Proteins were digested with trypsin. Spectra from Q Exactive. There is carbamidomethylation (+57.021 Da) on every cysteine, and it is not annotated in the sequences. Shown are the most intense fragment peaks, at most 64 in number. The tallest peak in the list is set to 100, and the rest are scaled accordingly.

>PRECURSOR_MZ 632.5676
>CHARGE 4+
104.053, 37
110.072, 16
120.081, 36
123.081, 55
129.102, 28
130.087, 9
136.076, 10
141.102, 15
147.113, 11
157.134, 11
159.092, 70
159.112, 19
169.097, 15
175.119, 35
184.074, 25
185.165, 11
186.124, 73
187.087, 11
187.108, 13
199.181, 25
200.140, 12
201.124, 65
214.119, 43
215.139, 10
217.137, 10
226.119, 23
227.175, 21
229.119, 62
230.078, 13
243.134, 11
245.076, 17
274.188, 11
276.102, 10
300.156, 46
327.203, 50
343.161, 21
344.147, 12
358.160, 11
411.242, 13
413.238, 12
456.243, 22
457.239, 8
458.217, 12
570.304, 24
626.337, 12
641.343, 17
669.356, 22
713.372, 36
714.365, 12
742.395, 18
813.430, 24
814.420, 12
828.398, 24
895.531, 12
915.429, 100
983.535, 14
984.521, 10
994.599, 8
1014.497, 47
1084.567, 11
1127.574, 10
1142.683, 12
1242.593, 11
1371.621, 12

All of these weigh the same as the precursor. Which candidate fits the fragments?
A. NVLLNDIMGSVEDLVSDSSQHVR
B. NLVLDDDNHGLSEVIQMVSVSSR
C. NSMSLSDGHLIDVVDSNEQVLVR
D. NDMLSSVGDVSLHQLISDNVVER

The answer is A.

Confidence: high
Marked peaks:
104.053	imm M
110.072	imm H
175.119	y1
186.124	a2
214.119	b2
274.188	y2
276.102	int(MGS)
327.203	b3
343.161	int(LND)
344.147	int(VED)
358.160	int(EDL)
411.242	y3
456.243	int(LLND)
458.217	y8++
626.337	y5
669.356	b6
713.372	y6
828.398	y7
915.429	y8
1014.497	y9
1127.574	y10